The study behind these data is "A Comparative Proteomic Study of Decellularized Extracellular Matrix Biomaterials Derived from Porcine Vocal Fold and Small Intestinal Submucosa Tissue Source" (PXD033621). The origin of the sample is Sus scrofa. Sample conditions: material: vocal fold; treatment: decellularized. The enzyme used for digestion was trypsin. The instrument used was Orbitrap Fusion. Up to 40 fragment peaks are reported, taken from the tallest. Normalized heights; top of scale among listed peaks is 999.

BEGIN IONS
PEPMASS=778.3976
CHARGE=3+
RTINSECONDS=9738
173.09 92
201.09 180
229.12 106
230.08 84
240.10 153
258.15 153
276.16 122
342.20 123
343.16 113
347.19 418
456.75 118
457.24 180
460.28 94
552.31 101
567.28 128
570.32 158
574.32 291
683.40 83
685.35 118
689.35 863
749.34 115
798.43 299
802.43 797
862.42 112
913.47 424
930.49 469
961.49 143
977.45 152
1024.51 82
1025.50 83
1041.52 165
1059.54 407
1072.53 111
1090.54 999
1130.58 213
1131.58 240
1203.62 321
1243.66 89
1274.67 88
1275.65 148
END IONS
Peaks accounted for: b(9) 1090.54 | y(6) 689.35 | y(7) 802.43 | y(8) 930.49 | y(8)-NH3 913.47 | y(3) 347.19 | y(9) 1059.54 | b(10) 1203.62 | b(7) 798.43 | y(5) 574.32 | y(10) M+1 1131.58 | y(10) 1130.58 | y(8)-NH3(2+) 457.24 | int AE 201.09 | y(9)-H2O 1041.52 | b(5) 570.32 | y(2)-H2O 258.15 | b(8) 961.49 | b(3) 342.20 | y(2) 276.16 | y(8)-H2O(2+) 456.75 | int LDN 343.16 | b(9)-H2O 1072.53 | b(2) 229.12 | b(5)-H2O 552.31 | y(4) 460.28 | int AE-CO 173.09 | y(11) 1243.66 | b(11) 1274.67 | int DN 230.08 | b(6) 683.40
Sequence: LN[Deamidated]LLDLDYELAEQLDNIAEK (prob. 0.98)
Elemental formula: C103H165N23O38; Calculated monoisotopic mass: 2332.1686 Da; Error: +1.0 ppm; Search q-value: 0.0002; Residues whose order the peaks leave open: L1-N2, L4-D5, E19-K20